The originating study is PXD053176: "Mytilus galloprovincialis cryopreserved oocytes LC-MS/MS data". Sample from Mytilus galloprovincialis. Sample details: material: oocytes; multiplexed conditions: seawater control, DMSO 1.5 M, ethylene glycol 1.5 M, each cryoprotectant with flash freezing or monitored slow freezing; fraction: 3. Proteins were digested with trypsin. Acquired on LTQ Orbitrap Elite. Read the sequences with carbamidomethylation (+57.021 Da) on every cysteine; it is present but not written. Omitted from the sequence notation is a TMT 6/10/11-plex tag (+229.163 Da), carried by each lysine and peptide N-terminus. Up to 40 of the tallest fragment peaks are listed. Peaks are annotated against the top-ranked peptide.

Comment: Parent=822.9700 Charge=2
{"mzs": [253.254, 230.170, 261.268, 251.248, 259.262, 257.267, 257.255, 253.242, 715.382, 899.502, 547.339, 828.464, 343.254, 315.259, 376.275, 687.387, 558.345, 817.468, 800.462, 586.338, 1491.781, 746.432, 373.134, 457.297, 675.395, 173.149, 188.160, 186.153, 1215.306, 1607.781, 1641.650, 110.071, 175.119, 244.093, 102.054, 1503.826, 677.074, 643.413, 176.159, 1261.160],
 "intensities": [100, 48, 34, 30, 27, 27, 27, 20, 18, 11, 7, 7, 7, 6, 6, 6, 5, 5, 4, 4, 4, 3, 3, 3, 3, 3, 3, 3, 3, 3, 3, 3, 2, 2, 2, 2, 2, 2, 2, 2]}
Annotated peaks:
y1 376.275
y3 547.339
y4 675.395
y5 746.432
y6 817.468
b1 343.254
b2 457.297
b3 586.338
b4 715.382
b5 828.464
b6 899.502
a1 315.259
a3 558.345
a4 687.387
immonium E 102.054
intact tag 230.170
Candidate: LNEEIAAQGNK, 99%
Theoretical neutral mass: 1643.9248 Da
Error: +0.4 ppm
Share of listed intensity explained: 31%
Cleavages seen: 9 of 10
Source protein: glutamate--tRNA ligase (MGAL_10B036714, A0A8B6CIW3)
Protein positions: 815-825
Organism: Mytilus galloprovincialis
Precursor neutral mass: 1643.925 Da
Residues whose order the peaks leave open: G9-N10